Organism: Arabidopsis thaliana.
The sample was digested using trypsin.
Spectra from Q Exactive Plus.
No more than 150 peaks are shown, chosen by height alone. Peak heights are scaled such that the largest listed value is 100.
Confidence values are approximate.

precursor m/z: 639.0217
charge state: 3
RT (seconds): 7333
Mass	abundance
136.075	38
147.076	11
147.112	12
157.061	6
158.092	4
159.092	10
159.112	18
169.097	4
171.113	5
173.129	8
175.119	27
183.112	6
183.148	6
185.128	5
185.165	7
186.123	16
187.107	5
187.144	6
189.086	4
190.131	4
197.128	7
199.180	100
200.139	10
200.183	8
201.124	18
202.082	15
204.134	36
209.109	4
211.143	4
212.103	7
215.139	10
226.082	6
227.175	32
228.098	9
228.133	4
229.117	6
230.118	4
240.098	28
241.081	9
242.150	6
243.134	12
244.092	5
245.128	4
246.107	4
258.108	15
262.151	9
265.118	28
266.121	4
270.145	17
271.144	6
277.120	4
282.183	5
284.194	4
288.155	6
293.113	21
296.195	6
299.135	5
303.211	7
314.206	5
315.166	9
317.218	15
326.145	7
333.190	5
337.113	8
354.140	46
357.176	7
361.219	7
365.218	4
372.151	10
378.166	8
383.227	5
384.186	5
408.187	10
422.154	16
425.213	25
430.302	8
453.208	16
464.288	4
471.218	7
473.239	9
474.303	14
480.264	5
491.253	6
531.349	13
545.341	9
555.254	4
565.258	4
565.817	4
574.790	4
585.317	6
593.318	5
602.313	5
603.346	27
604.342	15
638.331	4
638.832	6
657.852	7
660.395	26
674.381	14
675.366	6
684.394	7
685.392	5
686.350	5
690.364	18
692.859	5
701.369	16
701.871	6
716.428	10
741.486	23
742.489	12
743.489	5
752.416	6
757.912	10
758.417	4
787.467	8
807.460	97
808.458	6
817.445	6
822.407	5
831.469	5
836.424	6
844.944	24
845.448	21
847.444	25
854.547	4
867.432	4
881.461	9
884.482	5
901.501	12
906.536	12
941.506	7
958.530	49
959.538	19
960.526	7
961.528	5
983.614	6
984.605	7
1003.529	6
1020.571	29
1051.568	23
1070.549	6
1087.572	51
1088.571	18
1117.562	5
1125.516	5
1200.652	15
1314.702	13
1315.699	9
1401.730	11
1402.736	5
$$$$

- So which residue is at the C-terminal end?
  Arginine (R).

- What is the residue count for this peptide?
  Length: 17 residues.

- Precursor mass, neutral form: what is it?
  With 1.00728 as the proton mass, (m/z − 1.00728) × 3 = 1914.043 Da.

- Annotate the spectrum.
  199.18 a(2), 1087.57 y(9), 958.53 y(8), 227.18 b(2), 175.12 y(1), 844.94 y(15)^2, 845.45 y(15)^2+i, 959.54 y(8)+i, 1088.57 y(9)+i, 270.15 LSS-H2O internal, 701.37 y(12)^2, 1200.65 y(10), 674.38 y(5), 1314.70 y(11), 901.50 y(7), 1401.73 y(12), 200.14 y(3)-NH3^2, 757.91 y(13)^2, 315.17 LSN internal, 545.34 y(4), 1315.70 y(11)+i, 787.47 y(6), 200.18 a(2)+i, 657.85 y(11)^2, 941.51 y(8)-NH3, 357.18 NLE internal, 303.21 y(2), 288.16 LSS internal, 836.42 y(15)-NH3^2, 1070.55 y(9)-NH3, 701.87 y(12)^2+i, 296.20 b(3)-H2O, 314.21 b(3), 884.48 y(7)-NH3, 383.23 b(4)-H2O, 1402.74 y(12)+i, 692.86 y(12)-NH3^2, 758.42 y(13)^2+i, 158.09 y(1)-NH3

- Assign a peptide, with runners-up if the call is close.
  LLSSLSNLEGNLEELKR (99%)
Another precursor seems to contribute: EQNVFETLIGK, 2+, precursor 639.34. Ions: 147.11 y(1), 204.13 y(2), 258.11 b(2), 317.22 y(3), 372.15 b(3), 430.30 y(4), 471.22 b(4), 531.35 y(5), 660.40 y(6), 807.46 y(7), 1020.57 y(9)